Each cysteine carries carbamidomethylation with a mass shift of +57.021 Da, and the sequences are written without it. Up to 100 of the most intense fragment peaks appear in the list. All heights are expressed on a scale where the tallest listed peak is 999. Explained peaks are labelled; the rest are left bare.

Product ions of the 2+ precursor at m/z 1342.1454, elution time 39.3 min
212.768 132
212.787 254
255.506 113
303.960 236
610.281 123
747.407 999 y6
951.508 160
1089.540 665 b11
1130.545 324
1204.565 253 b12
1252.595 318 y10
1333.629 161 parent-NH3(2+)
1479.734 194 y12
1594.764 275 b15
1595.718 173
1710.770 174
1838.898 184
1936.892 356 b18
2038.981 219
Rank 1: TEGGTTVTVKDDQVYPMNPPKYDK
P(correct): 60%
Lower-ranked matches: something else (confidence 40%)
Measured neutral mass: 2682.276 Da

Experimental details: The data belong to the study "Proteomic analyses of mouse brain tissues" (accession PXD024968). The sample under study is from Mus musculus. Digest: trypsin. Data were collected with HCD fragmentation on Q Exactive HF.